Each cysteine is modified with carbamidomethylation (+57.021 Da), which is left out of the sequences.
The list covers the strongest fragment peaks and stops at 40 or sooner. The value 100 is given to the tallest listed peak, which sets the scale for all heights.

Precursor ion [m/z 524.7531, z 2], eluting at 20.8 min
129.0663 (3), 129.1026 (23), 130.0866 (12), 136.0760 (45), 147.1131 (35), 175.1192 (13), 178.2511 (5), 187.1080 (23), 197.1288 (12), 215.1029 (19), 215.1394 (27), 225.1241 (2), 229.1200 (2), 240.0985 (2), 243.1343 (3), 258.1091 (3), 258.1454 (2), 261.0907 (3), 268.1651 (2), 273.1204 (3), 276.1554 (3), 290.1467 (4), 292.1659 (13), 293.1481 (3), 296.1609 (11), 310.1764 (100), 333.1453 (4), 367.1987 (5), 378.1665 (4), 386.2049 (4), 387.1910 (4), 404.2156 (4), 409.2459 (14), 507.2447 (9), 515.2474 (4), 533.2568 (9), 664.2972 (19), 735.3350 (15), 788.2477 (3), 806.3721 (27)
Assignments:
ion	m/z
y1 +K	147.1131
y2 +E	276.1554
y3 +Q	404.2156
y4 +E	533.2568
y5 +M	664.2972
y6 +A	735.3350
y7 +A	806.3721
b2 +EI	243.1343
y1-18	129.1026
y1-17	130.0866
y2-18	258.1454
y3-18	386.2049
y3-17	387.1910
y4-18	515.2474
b2-18	225.1241
b3-18	296.1609
b4-18	367.1987
a2	215.1394
Shortlist:
* EIAAMEQEK	99%
Monoisotopic mass: 1047.4907 Da | Precursor mass error: +0.9 ppm | Intensity explained: 42% | Backbone bonds with an ion: 7 of 8 | Neutral mass: 1047.492 Da

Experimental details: Sample organism: Moorella thermoacetica ATCC 39073. Sample details: strain: ATCC 39073. Cleaved with trypsin. The measurements used Orbitrap Fusion Lumos as the mass spectrometer and HCD for fragmentation.